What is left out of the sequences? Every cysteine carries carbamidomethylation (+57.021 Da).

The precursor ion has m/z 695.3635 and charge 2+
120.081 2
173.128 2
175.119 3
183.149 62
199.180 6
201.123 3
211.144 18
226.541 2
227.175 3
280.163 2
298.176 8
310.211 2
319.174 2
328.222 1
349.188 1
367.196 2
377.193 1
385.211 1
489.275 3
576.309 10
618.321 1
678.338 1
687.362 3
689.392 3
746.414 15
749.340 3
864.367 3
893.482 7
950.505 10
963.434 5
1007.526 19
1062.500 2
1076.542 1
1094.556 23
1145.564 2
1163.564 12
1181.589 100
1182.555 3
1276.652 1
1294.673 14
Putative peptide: IITVVDAWDAMR (prob. 90%)
Error: +0.2 ppm; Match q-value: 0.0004; Protein match: HD-GYP domain-containing protein (CBS1_05525, A0ABX5QUQ5); Protein positions: 128-139; Protein's organism: Fervidobacterium changbaicum; Measured neutral mass: 1388.712 Da; Order taken from the database: A7-D9, A10-M11
Peak identities:
120.081 2 unknown
173.128 2 unknown
175.119 3 y1
183.149 62 unknown
199.180 6 a2
201.123 3 unknown
211.144 18 unknown
226.541 2 unknown
227.175 3 b2
280.163 2 unknown
298.176 8 unknown
310.211 2 b3-H2O
319.174 2 unknown
328.222 1 b3
349.188 1 unknown
367.196 2 unknown
377.193 1 y3
385.211 1 unknown
489.275 3 unknown
576.309 10 unknown
618.321 1 unknown
678.338 1 unknown
687.362 3 unknown
689.392 3 unknown
746.414 15 unknown
749.340 3 y6
864.367 3 y7
893.482 7 unknown
950.505 10 unknown
963.434 5 y8
1007.526 19 unknown
1062.500 2 y9
1076.542 1 unknown
1094.556 23 unknown
1145.564 2 unknown
1163.564 12 unknown
1181.589 100 unknown
1182.555 3 unknown
1276.652 1 unknown
1294.673 14 unknown

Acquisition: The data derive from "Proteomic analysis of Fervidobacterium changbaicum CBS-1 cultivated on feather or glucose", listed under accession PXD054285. The sample material stems from Fervidobacterium changbaicum. Recorded for this sample: strain: CBS-1; genome: CP026721. Protease for the digest: trypsin. Note that the instrument was Orbitrap Exploris 480.